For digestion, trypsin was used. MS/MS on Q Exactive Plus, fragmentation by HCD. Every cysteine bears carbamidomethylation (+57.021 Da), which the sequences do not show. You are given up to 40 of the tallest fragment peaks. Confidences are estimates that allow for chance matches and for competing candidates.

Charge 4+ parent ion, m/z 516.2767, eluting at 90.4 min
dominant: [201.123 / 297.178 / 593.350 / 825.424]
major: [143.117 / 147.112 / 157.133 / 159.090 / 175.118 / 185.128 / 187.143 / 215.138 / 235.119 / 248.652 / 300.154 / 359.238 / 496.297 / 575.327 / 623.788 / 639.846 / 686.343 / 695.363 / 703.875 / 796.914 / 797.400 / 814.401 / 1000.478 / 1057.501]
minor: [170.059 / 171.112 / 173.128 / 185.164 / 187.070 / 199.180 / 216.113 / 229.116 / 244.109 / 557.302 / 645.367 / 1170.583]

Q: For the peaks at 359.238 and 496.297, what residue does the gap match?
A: gap=137.059; residue=histidine (H); residue mass=137.059

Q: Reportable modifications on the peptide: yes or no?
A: None.

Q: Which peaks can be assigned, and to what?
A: 143.117 is int. LG-CO; 157.133 is a2; 159.090 is imm. W; 171.112 is int. LG; 175.118 is y1; 185.128 is b2; 187.070 is int. AD; 187.143 is int. LT-CO; 201.123 is int. DL-CO; 215.138 is int. LT; 216.113 is int. GW-CO; 229.116 is int. DL; 235.119 is int. PH; 244.109 is int. GW; 248.652 is y4++; 297.178 is y5++; 300.154 is b3; 359.238 is y3; 496.297 is y4; 575.327 is y10++; 593.350 is y5; 639.846 is y11++; 695.363 is y12-NH3++; 703.875 is y12++; 796.914 is y13++; 825.424 is y14++

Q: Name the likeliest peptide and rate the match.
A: LADLGWQEALTRDPHLAR [0.99]

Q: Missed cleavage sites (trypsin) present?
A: Yes, 1: after R12.

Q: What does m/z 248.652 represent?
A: The identity of the m/z 248.652 peak is y4++: the last 4 residues (HLAR), charge 2+.

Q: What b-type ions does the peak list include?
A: b2 and b3.

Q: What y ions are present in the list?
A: y1, y3, y4, y5, y10, y11, y12, y13 and y14.